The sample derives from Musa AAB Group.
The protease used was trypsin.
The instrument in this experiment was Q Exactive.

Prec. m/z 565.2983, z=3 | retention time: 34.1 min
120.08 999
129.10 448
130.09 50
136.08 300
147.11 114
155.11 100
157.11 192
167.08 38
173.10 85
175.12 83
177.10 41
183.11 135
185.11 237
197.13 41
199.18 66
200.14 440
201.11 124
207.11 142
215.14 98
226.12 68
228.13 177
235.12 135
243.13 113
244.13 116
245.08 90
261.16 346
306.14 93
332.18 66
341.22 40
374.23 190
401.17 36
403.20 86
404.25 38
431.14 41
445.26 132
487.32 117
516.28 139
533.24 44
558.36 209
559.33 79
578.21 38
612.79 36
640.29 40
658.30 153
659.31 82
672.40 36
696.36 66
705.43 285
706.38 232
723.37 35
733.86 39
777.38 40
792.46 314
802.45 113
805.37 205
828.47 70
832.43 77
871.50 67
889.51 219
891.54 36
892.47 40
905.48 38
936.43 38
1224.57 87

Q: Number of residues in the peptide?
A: The peptide has 15 residues.

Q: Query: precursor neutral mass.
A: A neutral mass of 1692.873 Da follows from (m/z − 1.00728) × 3.

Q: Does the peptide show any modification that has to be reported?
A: None.

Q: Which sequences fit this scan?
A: VKDEEGFPSFALINK
Estimated confidence: high, 99%
Next best: nothing close

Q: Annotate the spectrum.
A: 120.08 is imm F; 129.10 is y1-H2O; 261.16 is y2; 792.46 is y7; 705.43 is y6; 889.51 is y8; 558.36 is y5; 805.37 is b7; 658.30 is b6; 516.28 is internal-PSFAL; 445.26 is y8++; 487.32 is y4; 244.13 is y2-NH3; 147.11 is y1; 306.14 is internal-SFA; 245.08 is internal-DE; 403.20 is internal-PSFA; 871.50 is y8-H2O; 640.29 is b6-H2O; 777.38 is a7; 733.86 is y13++
Likely co-fragmented peptide: NLIEAAEQEYEKEK [z=3] - 228.13 is b2; 341.22 is b3; 404.25 is y3; 696.36 is y5; 1224.57 is y10